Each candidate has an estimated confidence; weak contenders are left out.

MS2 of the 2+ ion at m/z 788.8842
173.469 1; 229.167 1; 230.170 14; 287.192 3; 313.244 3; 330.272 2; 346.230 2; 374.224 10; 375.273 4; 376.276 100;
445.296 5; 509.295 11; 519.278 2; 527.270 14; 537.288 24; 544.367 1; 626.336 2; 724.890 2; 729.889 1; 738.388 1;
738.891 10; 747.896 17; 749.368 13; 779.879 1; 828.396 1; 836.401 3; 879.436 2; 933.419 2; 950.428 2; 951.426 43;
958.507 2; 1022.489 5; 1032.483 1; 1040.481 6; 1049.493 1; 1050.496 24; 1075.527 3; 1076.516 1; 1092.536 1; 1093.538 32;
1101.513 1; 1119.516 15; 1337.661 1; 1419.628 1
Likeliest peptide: [+229.1629]-GSYPDSDVC[+47.9847]K[+229.1629] (0.90)
PTMs: a TMT 6/10/11-plex tag on the N-terminus, trioxidation on C9 and a TMT 6/10/11-plex tag on K10
Chemical formula: C60[13C]8H107N13[15N]2O25S
Calculated monoisotopic mass: 1575.7492 Da
Precursor error: +2.9 ppm
Explained intensity: 70%
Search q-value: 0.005
Source protein: Uncharacterized protein (CHLRE_07g321400v5, A0A2K3DJ22)
Organism: Chlamydomonas reinhardtii
Observed mass: 1575.754 Da
Residues whose order the peaks leave open: P4-D5
Assignments: 230.170 -> intact tag | 287.192 -> b1 | 346.230 -> a2 | 374.224 -> b2 | 376.276 -> y1 | 509.295 -> a3 | 519.278 -> b3-H2O | 527.270 -> y2 | 537.288 -> b3 | 626.336 -> y3 | 749.368 -> b5 | 779.879 -> parent-H2O++ | 828.396 -> y5 | 836.401 -> b6 | 933.419 -> b7-H2O | 951.426 -> b7 | 1032.483 -> b8-H2O | 1040.481 -> y7 | 1050.496 -> b8

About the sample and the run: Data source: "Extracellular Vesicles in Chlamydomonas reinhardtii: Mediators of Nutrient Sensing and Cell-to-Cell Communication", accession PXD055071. The sample derives from Chlamydomonas reinhardtii. Recorded for this sample: material: extracellular vesicles from culture medium. The proteins underwent trypsin digestion. Measured on Orbitrap Fusion (HCD).